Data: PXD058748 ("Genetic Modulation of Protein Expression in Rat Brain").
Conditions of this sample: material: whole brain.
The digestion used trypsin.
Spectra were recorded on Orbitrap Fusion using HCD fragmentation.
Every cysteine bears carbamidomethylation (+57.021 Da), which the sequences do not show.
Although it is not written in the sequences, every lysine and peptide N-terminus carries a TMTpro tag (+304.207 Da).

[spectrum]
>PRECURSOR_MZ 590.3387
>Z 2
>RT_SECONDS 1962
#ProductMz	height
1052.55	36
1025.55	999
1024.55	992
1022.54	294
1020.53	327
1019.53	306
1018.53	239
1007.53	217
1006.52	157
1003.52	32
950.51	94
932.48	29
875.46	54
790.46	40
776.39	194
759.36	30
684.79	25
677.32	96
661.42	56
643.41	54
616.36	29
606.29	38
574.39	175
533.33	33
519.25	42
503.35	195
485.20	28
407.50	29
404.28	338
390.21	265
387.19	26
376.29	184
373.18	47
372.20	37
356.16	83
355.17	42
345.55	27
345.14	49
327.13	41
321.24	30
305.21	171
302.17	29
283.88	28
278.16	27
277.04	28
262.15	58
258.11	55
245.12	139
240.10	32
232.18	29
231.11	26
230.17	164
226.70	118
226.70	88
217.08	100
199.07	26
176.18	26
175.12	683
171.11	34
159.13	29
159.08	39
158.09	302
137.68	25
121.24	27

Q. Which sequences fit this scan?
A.
1) VVASEQSR (prob. 99%)

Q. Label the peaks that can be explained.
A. {"y1-NH3": 158.09, "y1": 175.12, "y2-NH3": 245.12, "y2": 262.15, "whole tag": 305.21, "internal SEQ-H2O": 327.13, "internal SEQ": 345.14, "y3-H2O": 372.20, "y3-NH3": 373.18, "a1": 376.29, "internal VASE": 387.19, "y3": 390.21, "b1": 404.28, "b2": 503.35, "y4": 519.25, "b3": 574.39, "y5": 606.29, "b4-H2O": 643.41, "b4": 661.42, "y6": 677.32, "y7-NH3": 759.36, "y7": 776.39, "b5": 790.46}